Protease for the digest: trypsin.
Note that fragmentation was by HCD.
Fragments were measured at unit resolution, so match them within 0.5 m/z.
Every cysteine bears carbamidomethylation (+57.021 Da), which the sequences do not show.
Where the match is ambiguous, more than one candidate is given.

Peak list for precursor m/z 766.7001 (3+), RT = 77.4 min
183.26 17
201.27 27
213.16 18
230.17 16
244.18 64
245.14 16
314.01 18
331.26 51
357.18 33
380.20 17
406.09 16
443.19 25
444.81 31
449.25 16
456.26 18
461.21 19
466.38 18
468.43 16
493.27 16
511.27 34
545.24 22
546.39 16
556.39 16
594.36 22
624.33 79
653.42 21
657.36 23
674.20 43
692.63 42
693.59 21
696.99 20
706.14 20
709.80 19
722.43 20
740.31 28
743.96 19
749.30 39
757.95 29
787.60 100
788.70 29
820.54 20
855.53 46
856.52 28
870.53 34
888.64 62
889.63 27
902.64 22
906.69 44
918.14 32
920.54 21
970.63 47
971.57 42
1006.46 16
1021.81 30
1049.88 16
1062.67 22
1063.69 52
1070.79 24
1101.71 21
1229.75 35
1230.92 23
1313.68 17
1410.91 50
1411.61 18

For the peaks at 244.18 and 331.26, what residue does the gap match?
Peak-to-peak difference 87.08; matches serine (S), residue mass 87.03.

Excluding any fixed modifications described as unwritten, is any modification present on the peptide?
Modified: yes (oxidation on M15).

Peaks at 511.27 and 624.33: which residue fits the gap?
The spacing comes out at 113.06. That corresponds to leucine or isoleucine (L/I), residue mass 113.08.

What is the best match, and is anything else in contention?
KGDPLLYTPDEVDYM[Oxidation]DVSPK, near certain

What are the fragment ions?
y2 (244.18); y3 (331.26); y5 (545.24); y6 (692.63); y7 (855.53); y8 (970.63); y11 (1313.68); y11^2 (657.36); y12 (1410.91); y12^2 (706.14); b5 (511.27); b6 (624.33); b7 (787.60); b8 (888.64); b8^2 (444.81); b11 (1229.75); b13^2 (722.43); y12-18^2 (696.99); b4-18 (380.20); b8-18 (870.53); b5-18 or b9^2 (493.27); y6+i (693.59); b7+i (788.70); y7+i (856.52); b8+i (889.63); b11+i (1230.92)

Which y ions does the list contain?
y2, y3, y5, y6, y7, y8, y11 and y12.

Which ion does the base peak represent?
That's b7 at m/z 787.60, in other words the first 7 residues (KGDPLLY), charge 1+.

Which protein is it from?
DNA-directed RNA polymerase subunit beta (rpoB, Q9RVV9), residues 548 to 567.

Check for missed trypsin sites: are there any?
Cleavage did not occur after K1; the total is 1.